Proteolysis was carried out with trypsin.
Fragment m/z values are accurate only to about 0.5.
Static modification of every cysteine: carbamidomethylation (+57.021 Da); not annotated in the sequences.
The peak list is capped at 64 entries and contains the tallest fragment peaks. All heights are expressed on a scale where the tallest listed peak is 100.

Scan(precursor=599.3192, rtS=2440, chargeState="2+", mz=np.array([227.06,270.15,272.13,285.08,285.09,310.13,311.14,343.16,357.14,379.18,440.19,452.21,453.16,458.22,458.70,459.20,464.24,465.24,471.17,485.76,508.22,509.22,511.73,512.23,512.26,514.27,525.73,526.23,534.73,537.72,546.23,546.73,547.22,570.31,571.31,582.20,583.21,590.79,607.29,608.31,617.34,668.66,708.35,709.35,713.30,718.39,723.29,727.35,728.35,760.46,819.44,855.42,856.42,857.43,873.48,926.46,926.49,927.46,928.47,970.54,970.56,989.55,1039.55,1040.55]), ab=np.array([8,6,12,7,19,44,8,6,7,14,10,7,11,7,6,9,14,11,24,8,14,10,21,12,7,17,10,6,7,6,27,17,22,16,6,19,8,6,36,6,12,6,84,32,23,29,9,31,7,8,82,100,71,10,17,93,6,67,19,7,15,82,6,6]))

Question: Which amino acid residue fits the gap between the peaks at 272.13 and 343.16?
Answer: Peak-to-peak difference 71.03; matches alanine (A), residue mass 71.04.

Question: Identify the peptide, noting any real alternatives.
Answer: SAIAFTVEGFR (confidence 99%)

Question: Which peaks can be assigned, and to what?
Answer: b3 (272.13), b4 (343.16), y3 (379.18), y4 (508.22), y5 (607.29), y5 iso1 (608.31), y6 (708.35), y6 iso1 (709.35), b8 (819.44), y7 (855.42), y7 iso1 (856.42), y8 (926.46), y9 (1039.55)

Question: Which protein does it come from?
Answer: Ubiquinol-cytochrome-c reductase complex core protein 2, mitochondrial (P43265), residues 135 to 145.